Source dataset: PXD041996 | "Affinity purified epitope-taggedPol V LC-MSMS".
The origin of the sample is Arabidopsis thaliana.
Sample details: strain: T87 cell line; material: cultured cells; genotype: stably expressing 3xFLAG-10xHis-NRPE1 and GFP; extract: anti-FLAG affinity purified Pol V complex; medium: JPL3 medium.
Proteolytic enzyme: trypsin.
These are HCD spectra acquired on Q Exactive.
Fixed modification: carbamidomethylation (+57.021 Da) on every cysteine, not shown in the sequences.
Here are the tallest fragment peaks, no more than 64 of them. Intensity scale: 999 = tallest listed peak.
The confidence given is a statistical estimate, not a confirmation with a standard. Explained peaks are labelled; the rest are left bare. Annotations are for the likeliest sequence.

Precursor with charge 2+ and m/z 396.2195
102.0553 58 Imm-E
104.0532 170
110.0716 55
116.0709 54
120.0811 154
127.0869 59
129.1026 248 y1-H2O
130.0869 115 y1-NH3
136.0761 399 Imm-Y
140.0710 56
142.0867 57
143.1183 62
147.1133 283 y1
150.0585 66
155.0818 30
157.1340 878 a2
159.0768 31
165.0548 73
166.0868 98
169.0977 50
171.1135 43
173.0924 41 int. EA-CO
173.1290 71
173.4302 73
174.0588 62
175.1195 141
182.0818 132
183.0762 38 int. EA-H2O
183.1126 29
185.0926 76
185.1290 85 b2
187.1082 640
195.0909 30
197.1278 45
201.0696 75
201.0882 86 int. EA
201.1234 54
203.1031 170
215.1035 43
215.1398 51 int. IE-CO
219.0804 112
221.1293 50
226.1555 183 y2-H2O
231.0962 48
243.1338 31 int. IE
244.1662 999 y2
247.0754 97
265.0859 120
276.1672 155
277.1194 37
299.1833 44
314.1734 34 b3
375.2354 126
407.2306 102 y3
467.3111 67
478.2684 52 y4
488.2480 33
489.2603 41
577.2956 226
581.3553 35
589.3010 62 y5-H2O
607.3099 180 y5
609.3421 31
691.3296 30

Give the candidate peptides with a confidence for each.
AIEAYPK
Confidence: high, 95%
Other possibilities: -

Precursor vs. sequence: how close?
Against the calculated m/z of 396.2185, the error is +2.5 ppm.

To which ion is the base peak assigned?
The signal at m/z 244.1662 is annotated y2: the last 2 residues (PK), charge 1+.